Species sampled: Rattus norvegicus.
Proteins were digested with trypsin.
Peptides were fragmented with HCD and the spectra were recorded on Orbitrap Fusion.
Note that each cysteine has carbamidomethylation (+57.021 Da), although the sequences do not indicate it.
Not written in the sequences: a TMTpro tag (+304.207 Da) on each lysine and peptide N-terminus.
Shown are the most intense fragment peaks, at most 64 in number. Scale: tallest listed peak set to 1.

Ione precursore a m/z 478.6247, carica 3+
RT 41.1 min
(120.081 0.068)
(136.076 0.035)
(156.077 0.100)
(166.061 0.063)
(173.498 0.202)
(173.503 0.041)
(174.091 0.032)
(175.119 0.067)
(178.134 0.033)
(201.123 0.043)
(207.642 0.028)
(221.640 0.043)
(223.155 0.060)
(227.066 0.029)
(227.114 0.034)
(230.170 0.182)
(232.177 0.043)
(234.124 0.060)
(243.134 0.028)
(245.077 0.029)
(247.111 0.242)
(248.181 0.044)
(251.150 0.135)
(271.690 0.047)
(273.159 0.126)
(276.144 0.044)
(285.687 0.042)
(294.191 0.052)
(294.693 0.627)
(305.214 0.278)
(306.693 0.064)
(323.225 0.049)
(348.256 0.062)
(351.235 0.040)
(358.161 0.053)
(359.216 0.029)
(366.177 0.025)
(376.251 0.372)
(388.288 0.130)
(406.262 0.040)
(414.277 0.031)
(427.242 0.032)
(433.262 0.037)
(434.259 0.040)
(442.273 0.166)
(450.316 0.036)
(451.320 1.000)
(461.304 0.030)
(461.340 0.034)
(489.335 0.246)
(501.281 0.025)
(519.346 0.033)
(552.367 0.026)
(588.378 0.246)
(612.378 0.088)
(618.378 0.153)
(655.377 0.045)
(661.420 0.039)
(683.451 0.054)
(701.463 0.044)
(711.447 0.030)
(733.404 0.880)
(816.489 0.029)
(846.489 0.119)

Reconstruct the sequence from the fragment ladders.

Precursor m/z 478.6247, charge 3+, neutral mass 1432.852 Da.

We read the y series from the C-terminus, starting from water plus a proton (19.018):
y1 451.320: +432.302 = K(+304.21)
y2 588.378: +137.058 = H
y3 701.463: +113.085 = L/I
y4 816.489: +115.026 = D
Final y -> MH+: 617.37 = a gap that this step does not resolve

b ions: N-terminus first, starting mass one proton (1.007):
b1 376.251: +375.244 = A with the terminal +304.21
b2 489.335: +113.084 = L/I
b3 618.378: +129.043 = E
b4 733.404: +115.026 = D
b5 846.489: +113.085 = L/I
MH+ minus water minus the last b ion: 569.36 = perhaps H + K(+304.21) (order unknown)

Peptide matched to the spectrum: ALEDLHK, computed mass 1432.854 Da. The masses do not tell L from I, so that choice is not read from the ladders.

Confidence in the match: 99%
Peaks accounted for:
mz,ion
223.16,int LH-CO
227.07,int ED-H2O
243.13,int LE
245.08,int ED
251.15,int LH
294.69,y2++
305.21,tag ion
348.26,a1
351.24,y3++
358.16,int LED
366.18,int DLH
376.25,b1
451.32,y1
461.34,a2
489.34,b2
588.38,y2
618.38,b3
683.45,y3-H2O
701.46,y3
733.40,b4
816.49,y4
846.49,b5